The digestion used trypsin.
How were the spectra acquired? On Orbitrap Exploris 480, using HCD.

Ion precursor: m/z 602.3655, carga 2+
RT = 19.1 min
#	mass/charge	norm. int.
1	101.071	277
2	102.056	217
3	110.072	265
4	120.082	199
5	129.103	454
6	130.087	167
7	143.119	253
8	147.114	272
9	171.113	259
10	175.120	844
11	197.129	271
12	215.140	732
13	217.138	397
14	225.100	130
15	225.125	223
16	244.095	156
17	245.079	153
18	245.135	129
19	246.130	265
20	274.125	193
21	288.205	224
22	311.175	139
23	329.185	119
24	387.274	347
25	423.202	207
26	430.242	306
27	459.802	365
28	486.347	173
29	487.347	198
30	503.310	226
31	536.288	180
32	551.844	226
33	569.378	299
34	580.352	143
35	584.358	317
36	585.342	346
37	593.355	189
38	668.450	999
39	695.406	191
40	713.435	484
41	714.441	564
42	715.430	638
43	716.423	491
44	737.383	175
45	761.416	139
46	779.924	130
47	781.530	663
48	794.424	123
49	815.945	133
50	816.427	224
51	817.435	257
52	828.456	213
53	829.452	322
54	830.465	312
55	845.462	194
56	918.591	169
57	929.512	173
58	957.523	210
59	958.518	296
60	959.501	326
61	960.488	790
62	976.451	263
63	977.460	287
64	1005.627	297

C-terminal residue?
L/I, that is, leucine or isoleucine.

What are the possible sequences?
TPSHIVAIRPL
P(correct): 99%

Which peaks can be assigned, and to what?
110.072 -> imm H, 171.113 -> a2, 423.202 -> b4, 459.802 -> y8++, 503.310 -> y9++, 536.288 -> b5, 551.844 -> y10++, 569.378 -> y5, 593.355 -> precursor-H2O++, 668.450 -> y6, 781.530 -> y7, 918.591 -> y8, 1005.627 -> y9

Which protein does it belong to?
Cell shape-determining protein MreB (mreB, A0A8S0W1K4), residues 56 to 66.

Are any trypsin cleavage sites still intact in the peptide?
Zero missed sites.

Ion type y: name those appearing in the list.
y5, y6, y7, y8, y9 and y10.

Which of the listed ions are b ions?
b4 and b5.